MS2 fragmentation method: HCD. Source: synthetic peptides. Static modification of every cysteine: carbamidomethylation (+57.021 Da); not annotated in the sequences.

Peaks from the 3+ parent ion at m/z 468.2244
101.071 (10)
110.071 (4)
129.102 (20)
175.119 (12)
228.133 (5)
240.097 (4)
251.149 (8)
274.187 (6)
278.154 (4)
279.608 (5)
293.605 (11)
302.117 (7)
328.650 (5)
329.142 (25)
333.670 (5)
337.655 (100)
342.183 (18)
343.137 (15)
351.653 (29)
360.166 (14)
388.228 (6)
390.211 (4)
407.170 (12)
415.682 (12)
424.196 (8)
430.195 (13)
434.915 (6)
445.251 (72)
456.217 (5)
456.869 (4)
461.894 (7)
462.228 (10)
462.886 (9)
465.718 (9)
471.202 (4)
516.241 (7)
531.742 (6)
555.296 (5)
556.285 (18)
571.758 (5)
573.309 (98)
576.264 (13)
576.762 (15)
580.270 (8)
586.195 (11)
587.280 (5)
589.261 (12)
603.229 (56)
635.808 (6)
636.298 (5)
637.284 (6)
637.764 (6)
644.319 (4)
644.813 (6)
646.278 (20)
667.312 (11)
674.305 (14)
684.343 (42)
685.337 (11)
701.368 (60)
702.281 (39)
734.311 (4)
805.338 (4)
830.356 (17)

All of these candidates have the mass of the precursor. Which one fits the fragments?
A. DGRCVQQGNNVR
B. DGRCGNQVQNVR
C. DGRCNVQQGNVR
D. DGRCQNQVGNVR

Answer: C

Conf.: almost certain
Marked peaks: 175.12 y1+; 274.19 y2+; 388.23 y3+; 445.25 y4+; 573.31 y5+; 701.37 y6+; 644.32 y11++; 603.23 b5+; 302.12 b5++; 351.65 b6++; 830.36 b7+; 415.68 b7++; 556.29 y5-NH3+; 684.34 y6-NH3+; 635.81 y11-NH3++; 293.61 b5-NH3++; 343.14 b6-NH3++; 407.17 b7-NH3++; 471.20 b8-NH3++; 228.13 int(VQ); 101.07 Imm-Q